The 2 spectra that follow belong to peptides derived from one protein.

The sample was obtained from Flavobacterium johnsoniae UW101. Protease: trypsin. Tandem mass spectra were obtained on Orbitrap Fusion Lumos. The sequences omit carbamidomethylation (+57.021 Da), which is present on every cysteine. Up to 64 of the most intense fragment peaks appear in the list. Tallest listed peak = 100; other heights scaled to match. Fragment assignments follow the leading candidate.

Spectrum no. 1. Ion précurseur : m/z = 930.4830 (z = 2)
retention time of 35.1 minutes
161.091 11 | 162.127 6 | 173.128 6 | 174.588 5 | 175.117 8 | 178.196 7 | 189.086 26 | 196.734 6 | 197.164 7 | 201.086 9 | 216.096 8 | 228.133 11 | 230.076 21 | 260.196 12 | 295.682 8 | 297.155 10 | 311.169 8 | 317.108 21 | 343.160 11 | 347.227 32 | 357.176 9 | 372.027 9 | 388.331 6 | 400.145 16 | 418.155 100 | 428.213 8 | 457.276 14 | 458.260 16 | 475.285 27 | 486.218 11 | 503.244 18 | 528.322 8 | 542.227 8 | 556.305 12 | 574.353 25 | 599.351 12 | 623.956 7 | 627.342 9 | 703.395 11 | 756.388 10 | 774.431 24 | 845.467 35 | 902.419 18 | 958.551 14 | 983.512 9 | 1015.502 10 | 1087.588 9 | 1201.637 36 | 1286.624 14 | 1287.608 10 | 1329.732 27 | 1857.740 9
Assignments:
- 260.196: y2 +IK
- 347.227: y3 +S
- 475.285: y4 +Q
- 574.353: y5 +V
- 703.395: y6 +E
- 774.431: y7 +A
- 845.467: y8 +A
- 958.551: y9 +I
- 1087.588: y10 +E
- 1201.637: y11 +N
- 1329.732: y12 +K
- 189.086: b2 +TS
- 418.155: b4 +ND
- 902.419: b8
- 1015.502: b9 +I
- 1286.624: b12 +AAE
- 457.276: y4-H2O
- 458.260: y4-NH3
- 400.145: b4-H2O
- 161.091: a2
- 201.086: AE internal
- 216.096: QS internal
- 228.133: VQ internal
- 230.076: ND internal
- 317.108: SND internal
- 343.160: NDI internal
- 357.176: NEI internal
- 428.213: NEIA internal
Possible peptides:
* TSNDIKNEIAAEVQSIK (confidence 99%)

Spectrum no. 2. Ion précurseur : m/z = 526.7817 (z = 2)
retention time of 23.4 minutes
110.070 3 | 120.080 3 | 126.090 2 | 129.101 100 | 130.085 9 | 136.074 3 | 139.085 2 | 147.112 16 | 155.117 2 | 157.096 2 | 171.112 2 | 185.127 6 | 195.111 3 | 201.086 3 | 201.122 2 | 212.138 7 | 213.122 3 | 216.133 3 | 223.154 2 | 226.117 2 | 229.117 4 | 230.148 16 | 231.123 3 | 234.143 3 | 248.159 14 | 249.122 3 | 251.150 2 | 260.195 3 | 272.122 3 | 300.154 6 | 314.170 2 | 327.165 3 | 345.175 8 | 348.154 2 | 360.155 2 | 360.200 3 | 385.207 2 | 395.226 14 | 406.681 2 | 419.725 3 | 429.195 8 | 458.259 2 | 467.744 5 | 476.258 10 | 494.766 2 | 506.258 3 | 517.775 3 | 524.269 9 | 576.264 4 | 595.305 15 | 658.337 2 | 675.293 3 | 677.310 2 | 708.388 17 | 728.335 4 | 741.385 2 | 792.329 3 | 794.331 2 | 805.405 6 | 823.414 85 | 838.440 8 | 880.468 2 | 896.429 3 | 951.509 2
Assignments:
- 147.112: y1 +K
- 248.159: y2 +T
- 395.226: y3 +F
- 524.269: y4 +E
- 595.305: y5 +A
- 708.388: y6 +L
- 823.414: y7 +D
- 951.509: y8 +K
- 476.258: y8++
- 230.148: b2 +TK
- 345.175: b3 +D
- 458.259: b4 +L
- 658.337: b6 +AE
- 805.405: b7 +F
- 129.101: y1-H2O
- 130.085: y1-NH3
- 506.258: y4-H2O
- 467.744: y8-NH3++
- 212.138: b2-H2O
- 213.122: b2-NH3
- 327.165: b3-H2O
- 517.775: parent-H2O++
- 185.127: LA internal
- 201.086: AE internal
- 201.122: DL-CO internal
- 229.117: DL internal
- 249.122: FT internal
- 300.154: DLA internal
- 314.170: LAE internal
- 348.154: AEF internal
- 429.195: DLAE internal
- 120.080: imm. F
Possible peptides:
* TKDLAEFTK (confidence 99%)

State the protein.
Bifunctional protein FolD (folD, A5FNE3).

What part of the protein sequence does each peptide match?
TSNDIKNEIAAEVQSIK (9-25), TKDLAEFTK (195-203).

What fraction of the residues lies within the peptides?
Covered residues: 26/295 (9%).